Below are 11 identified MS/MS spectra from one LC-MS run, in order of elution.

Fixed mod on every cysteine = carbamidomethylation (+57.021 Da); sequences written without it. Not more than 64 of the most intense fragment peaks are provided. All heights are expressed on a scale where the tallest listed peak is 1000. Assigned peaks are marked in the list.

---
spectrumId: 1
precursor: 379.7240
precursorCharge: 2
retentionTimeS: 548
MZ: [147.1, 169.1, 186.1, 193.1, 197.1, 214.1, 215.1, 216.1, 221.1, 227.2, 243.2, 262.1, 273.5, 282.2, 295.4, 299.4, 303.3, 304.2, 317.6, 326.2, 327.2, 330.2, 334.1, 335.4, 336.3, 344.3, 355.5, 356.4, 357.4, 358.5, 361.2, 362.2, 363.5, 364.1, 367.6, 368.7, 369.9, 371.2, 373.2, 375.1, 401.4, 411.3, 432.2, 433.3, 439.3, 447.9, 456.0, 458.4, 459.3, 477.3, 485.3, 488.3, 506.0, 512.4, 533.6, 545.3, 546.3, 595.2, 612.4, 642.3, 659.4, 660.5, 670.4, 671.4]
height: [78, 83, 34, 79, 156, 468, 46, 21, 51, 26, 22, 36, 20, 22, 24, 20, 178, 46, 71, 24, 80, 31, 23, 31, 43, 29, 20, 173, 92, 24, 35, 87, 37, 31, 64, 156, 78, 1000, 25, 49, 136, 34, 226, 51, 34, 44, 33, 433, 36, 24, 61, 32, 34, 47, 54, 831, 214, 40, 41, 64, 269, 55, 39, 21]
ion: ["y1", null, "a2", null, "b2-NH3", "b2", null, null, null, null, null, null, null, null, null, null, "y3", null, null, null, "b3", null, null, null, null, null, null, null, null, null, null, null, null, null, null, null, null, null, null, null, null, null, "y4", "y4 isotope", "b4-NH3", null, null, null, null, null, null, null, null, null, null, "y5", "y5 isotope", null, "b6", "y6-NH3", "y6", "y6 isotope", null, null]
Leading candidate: VNIEGVK - confident, 99%
Modified residues: none
Formula: C33H59N9O11
Taxon: Trypanosoma brucei

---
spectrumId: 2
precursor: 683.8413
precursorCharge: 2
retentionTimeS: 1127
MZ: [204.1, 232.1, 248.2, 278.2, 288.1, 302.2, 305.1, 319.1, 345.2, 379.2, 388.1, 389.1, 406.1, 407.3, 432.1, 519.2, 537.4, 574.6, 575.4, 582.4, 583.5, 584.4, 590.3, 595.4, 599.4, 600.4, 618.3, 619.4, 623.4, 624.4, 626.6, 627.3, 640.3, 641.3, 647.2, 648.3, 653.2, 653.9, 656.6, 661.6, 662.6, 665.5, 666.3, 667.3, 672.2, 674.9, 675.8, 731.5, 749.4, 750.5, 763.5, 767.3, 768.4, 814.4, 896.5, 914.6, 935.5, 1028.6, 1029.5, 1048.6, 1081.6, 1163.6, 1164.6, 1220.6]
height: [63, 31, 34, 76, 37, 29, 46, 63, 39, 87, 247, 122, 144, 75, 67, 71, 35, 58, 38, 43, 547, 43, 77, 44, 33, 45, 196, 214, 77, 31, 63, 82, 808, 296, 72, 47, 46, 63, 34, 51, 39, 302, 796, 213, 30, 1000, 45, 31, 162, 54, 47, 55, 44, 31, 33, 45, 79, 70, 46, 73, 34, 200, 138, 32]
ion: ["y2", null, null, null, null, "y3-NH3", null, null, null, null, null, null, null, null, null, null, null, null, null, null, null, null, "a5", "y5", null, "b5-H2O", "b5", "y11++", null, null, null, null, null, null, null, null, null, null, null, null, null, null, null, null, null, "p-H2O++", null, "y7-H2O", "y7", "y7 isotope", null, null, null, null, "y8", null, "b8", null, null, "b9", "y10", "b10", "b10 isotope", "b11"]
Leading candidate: ERGQFPGYLDGK - confident, 99%
Modified residues: none
Formula: C61H91N17O19
Taxon: Trypanosoma brucei

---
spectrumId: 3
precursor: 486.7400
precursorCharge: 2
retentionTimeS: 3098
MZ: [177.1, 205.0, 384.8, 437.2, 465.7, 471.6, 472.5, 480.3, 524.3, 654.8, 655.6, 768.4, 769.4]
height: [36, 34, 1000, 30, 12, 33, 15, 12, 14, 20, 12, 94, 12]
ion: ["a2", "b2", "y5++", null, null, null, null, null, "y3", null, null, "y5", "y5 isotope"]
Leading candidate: GFPFWYR - probable, 90%
Modified residues: none
Formula: C51H61N11O9
Taxon: Trypanosoma brucei

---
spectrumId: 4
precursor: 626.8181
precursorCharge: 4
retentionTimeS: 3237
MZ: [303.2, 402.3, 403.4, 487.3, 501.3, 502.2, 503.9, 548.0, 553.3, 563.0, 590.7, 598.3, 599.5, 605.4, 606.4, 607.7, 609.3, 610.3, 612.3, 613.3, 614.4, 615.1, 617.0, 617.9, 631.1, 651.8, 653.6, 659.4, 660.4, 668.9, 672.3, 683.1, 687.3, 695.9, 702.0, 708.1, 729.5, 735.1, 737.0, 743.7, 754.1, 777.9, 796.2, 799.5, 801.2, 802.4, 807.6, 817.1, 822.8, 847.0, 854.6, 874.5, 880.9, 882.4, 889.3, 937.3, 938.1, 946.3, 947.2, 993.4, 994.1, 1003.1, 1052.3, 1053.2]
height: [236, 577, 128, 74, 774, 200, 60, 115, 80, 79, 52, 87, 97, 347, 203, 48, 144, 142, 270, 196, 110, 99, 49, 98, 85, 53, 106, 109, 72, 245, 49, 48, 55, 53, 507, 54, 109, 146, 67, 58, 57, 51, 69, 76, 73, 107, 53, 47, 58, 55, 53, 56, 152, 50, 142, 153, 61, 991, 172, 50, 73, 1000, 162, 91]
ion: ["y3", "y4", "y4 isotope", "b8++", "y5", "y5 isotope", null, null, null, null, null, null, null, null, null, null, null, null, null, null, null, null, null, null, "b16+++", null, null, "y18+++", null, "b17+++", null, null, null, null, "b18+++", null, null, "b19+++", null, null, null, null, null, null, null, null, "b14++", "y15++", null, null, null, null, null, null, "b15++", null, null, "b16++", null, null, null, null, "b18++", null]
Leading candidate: EEDRLNDTFSHVGLYNIVVGAR - confident, 99%
Modified residues: none
Formula: C109H170N32O36

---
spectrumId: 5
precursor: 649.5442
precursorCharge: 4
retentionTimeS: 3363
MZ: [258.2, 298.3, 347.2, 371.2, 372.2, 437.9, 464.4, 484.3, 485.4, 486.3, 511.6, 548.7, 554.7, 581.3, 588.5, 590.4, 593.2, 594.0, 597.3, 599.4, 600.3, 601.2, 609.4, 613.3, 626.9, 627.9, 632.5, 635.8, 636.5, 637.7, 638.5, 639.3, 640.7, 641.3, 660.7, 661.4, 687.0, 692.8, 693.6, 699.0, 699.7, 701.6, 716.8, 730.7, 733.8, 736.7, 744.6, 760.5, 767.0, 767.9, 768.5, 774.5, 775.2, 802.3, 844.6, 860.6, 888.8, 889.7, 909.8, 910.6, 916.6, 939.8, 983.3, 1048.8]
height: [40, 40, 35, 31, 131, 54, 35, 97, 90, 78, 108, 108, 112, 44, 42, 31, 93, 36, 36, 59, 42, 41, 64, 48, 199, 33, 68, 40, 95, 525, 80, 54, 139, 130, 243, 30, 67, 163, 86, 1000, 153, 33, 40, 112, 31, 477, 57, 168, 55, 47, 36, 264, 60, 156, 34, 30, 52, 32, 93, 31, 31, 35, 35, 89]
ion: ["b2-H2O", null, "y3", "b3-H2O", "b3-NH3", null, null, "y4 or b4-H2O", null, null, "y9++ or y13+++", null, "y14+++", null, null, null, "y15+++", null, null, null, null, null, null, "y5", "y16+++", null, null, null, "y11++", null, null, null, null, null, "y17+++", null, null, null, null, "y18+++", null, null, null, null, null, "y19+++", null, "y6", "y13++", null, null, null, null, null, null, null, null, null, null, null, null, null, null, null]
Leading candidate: QFLIDTTDETCHLFGGFEHGDR - confident, 99%
Modified residues: only the fixed ones
Formula: C113H163N31O38S
Taxon: Trypanosoma brucei

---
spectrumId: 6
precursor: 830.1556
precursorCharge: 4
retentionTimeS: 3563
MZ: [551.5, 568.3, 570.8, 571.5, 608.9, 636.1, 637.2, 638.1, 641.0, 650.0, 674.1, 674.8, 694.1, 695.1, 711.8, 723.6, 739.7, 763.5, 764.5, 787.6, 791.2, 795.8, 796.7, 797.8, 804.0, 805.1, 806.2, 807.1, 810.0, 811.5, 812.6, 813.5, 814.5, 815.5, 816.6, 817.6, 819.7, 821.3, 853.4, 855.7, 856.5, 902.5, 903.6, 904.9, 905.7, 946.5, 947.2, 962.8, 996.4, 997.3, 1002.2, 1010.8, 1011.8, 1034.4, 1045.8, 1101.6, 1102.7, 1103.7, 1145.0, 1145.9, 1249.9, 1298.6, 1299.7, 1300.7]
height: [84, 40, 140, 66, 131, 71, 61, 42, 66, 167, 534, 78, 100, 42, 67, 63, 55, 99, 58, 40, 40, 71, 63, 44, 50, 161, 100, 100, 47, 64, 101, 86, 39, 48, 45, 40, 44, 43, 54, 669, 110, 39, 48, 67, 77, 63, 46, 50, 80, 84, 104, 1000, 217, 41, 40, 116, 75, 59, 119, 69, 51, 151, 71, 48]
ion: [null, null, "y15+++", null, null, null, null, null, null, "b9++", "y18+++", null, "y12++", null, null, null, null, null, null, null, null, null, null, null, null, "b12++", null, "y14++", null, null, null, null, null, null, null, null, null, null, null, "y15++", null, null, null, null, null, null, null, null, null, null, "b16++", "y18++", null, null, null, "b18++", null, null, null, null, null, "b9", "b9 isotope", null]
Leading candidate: WWHTQYPWLPNVPPEAAQIDEAQKQER - probable, 90%
Modified residues: none
Formula: C153H217N41O43
Taxon: Trypanosoma brucei

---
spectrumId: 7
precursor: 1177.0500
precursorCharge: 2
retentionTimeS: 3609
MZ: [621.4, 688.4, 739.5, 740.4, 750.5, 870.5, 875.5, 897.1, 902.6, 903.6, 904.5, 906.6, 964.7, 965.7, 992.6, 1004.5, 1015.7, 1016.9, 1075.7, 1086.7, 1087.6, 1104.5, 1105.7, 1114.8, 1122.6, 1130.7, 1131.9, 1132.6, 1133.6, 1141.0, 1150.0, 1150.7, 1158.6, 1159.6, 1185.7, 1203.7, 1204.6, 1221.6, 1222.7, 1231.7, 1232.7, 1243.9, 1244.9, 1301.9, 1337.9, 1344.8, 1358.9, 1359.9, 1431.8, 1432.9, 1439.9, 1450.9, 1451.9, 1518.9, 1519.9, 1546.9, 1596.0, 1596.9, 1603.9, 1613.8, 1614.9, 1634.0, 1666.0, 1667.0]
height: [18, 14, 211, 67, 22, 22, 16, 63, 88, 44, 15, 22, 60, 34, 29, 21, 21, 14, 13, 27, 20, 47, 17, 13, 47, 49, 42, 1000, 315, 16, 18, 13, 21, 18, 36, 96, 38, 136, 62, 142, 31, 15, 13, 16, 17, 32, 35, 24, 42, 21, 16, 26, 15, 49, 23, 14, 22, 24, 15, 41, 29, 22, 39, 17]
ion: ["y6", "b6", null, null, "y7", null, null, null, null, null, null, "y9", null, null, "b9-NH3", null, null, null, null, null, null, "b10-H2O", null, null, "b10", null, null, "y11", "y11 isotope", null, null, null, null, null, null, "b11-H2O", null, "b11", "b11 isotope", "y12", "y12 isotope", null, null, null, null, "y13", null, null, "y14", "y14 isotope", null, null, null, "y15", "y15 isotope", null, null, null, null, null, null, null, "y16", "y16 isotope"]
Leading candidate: TQDEDVFSSLVPEGVEGSVACK - probable, 90%
Modified residues: only the fixed ones
Formula: C99H157N25O39S
Taxon: Trypanosoma brucei

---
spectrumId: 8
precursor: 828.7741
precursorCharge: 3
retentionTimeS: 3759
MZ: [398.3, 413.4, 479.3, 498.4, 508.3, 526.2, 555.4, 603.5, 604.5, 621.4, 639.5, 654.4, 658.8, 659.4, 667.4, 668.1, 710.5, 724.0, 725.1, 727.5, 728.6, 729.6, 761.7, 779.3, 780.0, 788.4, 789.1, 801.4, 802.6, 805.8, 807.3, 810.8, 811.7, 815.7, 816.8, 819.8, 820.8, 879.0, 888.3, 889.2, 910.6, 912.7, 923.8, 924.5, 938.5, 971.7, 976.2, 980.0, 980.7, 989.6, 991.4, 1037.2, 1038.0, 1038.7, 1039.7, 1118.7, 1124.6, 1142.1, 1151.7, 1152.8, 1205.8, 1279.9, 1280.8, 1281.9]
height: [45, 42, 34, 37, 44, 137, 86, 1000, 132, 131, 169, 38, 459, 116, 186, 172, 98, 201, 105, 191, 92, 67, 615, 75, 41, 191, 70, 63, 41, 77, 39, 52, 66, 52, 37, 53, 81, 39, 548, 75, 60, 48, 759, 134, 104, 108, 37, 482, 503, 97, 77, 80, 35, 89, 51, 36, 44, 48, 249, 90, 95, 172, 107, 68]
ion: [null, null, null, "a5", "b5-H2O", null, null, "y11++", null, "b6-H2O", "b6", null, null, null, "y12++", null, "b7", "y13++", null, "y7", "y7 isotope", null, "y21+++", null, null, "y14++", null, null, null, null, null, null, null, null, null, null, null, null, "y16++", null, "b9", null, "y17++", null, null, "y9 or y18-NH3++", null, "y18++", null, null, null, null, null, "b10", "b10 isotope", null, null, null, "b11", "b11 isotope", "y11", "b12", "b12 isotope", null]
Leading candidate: DSPLLLAEAQLQPHEDPGTIALR - confident, 99%
Modified residues: none
Formula: C109H178N30O36
Taxon: Trypanosoma brucei

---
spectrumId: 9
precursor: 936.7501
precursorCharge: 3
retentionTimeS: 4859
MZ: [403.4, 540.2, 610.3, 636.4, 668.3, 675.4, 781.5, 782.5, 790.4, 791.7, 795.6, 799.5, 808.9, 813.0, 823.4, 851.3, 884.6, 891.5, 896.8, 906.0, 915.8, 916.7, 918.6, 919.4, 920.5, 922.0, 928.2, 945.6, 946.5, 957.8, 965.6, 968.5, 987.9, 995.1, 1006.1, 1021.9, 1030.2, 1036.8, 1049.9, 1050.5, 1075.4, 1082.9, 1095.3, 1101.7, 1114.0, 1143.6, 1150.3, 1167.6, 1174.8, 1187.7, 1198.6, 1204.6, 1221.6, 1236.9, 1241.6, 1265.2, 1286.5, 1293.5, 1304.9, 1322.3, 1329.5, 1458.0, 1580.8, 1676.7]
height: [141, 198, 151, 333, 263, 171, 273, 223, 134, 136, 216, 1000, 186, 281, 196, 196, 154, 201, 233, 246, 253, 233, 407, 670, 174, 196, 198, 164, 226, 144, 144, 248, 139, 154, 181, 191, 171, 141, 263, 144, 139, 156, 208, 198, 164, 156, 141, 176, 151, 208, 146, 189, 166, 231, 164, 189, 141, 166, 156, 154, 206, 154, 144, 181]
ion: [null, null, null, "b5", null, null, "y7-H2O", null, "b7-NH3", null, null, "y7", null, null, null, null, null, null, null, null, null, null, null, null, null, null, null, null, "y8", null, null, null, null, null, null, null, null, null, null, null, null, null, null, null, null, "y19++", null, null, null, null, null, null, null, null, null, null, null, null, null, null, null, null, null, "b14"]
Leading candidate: DYDELGNQFDCTAFWFPDNQVVK - probable, 90%
Modified residues: only the fixed ones
Formula: C127H174N30O41S
Taxon: Trypanosoma brucei

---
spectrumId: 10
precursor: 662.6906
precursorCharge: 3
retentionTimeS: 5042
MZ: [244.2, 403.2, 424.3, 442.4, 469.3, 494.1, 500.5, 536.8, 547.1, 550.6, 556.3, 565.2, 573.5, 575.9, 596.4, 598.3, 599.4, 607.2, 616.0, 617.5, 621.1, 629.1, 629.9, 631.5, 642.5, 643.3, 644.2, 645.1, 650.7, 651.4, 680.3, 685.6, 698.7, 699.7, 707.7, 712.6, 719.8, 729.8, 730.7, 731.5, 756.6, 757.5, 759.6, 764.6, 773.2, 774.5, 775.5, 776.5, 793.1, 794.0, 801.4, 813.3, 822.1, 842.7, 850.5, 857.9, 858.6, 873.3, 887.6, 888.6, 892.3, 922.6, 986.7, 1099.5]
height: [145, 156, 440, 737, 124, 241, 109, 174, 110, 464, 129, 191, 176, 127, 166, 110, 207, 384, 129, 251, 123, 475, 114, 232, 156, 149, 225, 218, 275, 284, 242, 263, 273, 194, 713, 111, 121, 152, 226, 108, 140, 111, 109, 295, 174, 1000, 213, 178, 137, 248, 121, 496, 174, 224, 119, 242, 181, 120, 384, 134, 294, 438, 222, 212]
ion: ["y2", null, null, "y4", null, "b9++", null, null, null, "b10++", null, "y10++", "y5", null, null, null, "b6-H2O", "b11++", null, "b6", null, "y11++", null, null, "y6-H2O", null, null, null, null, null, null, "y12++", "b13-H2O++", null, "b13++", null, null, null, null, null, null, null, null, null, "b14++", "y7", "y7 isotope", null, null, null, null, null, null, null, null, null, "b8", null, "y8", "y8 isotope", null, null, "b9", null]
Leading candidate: VSDTTLLQQLLNSMPTPK - confident, 99%
Modified residues: none
Formula: C86H148N22O29S
Taxon: Trypanosoma brucei

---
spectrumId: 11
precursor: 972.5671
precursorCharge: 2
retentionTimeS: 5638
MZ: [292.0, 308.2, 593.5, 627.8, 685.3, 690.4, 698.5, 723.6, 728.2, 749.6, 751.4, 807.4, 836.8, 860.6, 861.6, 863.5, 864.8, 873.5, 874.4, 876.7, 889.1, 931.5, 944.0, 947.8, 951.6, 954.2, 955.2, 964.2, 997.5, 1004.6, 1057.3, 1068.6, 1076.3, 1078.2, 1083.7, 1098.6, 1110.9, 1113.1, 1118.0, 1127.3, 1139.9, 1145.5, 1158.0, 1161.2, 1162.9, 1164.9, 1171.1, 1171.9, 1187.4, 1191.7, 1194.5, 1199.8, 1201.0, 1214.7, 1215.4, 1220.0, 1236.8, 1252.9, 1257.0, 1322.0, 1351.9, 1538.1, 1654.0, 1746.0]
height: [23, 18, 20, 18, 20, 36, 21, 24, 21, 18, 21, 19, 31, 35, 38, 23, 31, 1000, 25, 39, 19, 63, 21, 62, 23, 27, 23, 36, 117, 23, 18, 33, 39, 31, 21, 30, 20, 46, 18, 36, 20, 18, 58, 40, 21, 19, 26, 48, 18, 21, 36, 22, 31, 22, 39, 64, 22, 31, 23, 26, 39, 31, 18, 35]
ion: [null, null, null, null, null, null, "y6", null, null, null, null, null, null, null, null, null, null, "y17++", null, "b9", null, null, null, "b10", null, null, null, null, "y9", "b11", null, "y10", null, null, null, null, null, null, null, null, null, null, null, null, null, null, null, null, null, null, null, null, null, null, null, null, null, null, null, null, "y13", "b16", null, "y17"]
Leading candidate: VVPPSIALVAGLESGFLFK - probable, 90%
Modified residues: none
Formula: C94H150N20O24
Taxon: Trypanosoma brucei

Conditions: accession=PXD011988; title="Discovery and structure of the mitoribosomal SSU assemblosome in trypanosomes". The material is from Trypanosoma brucei brucei TREU927. Sample conditions: strain: TREU927; material: affinity-purified mitoribosomal small subunit assembly intermediate. The proteins were cleaved with trypsin. Instrument of acquisition: LTQ Orbitrap Elite. Fragment masses are of low resolution, good to about 0.5 m/z.